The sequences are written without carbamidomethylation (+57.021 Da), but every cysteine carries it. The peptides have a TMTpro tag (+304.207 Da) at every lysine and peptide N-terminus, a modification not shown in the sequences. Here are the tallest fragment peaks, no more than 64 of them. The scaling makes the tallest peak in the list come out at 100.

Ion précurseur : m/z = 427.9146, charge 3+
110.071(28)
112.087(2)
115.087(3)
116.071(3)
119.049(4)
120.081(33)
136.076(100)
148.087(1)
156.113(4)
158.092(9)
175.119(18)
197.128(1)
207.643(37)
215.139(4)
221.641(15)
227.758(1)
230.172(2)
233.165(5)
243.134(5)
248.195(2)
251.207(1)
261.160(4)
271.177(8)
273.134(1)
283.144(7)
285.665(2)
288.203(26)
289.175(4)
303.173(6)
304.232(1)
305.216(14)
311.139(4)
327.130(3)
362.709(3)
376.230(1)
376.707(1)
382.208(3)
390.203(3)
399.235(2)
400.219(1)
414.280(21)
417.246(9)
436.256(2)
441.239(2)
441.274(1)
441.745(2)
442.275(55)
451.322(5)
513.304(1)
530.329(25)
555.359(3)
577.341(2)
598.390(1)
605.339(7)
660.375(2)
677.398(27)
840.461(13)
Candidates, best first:
#1 HYFLELR (99%)
Calculated monoisotopic mass: 1280.7202 Da
Precursor mass error: +1.4 ppm
Organism: Homo sapiens
Order not fixed by the main ion series: none
Peak labels: 110.071: H immonium; 112.087: R-NH3 immonium; 120.081: F immonium; 136.076: Y immonium; 158.092: y1-NH3; 175.119: y1; 215.139: LE-CO internal; 221.641: b1^2; 233.165: FL-CO internal; 243.134: LE internal; 261.160: FL internal; 271.177: y2-NH3; 283.144: YF-CO internal; 288.203: y2; 303.173: b2^2; 305.216: tag ion; 311.139: YF internal; 376.707: b3^2; 390.203: FLE internal; 399.235: y3-H2O; 400.219: y3-NH3; 414.280: a1; 417.246: y3; 442.275: b1; 513.304: y4-NH3; 530.329: y4; 577.341: a2; 605.339: b2; 660.375: y5-NH3; 677.398: y5; 840.461: y6

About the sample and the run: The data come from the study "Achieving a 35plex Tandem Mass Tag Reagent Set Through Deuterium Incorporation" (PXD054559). The sample analysed here came from Homo sapiens. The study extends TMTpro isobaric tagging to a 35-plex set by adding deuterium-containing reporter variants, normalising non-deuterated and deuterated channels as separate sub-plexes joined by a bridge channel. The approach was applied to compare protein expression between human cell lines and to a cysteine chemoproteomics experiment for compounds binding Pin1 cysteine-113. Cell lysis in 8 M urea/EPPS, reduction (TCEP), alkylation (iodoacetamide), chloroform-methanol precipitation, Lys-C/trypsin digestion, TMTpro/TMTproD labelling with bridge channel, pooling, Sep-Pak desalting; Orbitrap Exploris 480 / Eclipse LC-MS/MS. Sample details: material: cells. Digestion of the proteins employed trypsin. Fragmentation technique: HCD.